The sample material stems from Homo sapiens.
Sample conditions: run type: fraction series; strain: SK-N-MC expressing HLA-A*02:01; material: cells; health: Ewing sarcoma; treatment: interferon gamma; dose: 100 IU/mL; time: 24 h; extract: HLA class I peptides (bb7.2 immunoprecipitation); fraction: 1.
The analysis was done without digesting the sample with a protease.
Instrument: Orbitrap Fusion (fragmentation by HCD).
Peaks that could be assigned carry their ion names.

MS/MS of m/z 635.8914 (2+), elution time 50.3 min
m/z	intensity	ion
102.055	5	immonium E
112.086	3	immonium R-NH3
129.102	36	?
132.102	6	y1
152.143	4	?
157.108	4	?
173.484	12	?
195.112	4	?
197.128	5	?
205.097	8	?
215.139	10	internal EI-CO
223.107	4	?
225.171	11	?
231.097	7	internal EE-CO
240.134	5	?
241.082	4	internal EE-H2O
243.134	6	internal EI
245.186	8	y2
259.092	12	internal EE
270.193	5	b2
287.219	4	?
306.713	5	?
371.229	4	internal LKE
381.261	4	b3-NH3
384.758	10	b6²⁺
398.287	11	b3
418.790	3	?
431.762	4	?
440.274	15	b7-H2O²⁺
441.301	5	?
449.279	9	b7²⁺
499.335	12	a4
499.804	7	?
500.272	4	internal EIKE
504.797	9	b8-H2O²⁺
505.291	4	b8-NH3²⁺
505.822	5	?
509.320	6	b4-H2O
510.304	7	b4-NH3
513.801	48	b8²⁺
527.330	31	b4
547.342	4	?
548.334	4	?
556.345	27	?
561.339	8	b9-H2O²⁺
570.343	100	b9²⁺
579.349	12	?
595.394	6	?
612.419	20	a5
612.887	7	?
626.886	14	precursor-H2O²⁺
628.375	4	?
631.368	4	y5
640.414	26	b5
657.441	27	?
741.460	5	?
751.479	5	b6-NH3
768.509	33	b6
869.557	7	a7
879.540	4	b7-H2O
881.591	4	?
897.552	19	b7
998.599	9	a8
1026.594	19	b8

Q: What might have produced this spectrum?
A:
#1 RLKEIKEELL (prob. 99%)

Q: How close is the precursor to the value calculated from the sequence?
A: The calculated value is m/z 635.8901, and the resulting error is +2.1 ppm.

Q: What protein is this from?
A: Probable ATP-dependent RNA helicase DDX56 (DDX56, Q9NY93), residues 446 to 455.

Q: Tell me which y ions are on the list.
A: y1, y2 and y5.

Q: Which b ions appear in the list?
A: b2, b3, b4, b5, b6, b7, b8 and b9.